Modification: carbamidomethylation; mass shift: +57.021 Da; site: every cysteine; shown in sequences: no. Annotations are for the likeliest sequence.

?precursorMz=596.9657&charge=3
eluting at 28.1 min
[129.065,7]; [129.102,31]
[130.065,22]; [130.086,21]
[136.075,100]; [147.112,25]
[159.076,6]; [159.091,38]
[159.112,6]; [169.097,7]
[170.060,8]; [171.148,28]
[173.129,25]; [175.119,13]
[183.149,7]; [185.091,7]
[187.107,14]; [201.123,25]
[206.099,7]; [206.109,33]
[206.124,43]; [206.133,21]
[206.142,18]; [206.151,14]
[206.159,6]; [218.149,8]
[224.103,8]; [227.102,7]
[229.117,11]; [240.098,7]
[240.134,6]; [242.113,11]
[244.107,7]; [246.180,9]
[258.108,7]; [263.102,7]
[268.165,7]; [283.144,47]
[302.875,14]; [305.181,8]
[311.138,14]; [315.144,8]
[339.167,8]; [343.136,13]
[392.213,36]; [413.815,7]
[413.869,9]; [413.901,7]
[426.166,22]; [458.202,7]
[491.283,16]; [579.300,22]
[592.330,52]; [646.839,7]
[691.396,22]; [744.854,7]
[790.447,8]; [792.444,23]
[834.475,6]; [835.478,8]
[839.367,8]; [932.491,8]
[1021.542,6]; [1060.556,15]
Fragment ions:
mz,ion
136.075,imm(Y)
592.330,y6
283.144,a2
159.091,imm(W)
392.213,y4
129.102,y1-H2O
147.112,y1
201.123,y2-NH3
792.444,y8
691.396,y7
426.166,b3
130.086,y1-NH3
491.283,y5
1060.556,y12-H2O
311.138,b2
187.107,int. VS
305.181,y3
218.149,y2
839.367,b7
315.144,int. WGA
169.097,int. VS-H2O
458.202,int. DVWG
129.065,int. GA
263.102,int. FD
244.107,int. WG
159.112,int. VS-CO
159.076,int. GT
1021.542,y11
Putative peptide: YFDVWGAGTTVTVSSAK
Match probability: 0.99
PTMs: none | Calculated monoisotopic mass: 1787.8730 Da | Error: +1.3 ppm | Share of listed intensity explained: 57% | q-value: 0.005 | Precursor neutral mass: 1787.875 Da

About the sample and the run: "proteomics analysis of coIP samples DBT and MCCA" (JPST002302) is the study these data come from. Species of origin: Mus musculus. Proteins were cut into peptides with trypsin. The instrument in this experiment was Q Exactive; ions were fragmented by HCD.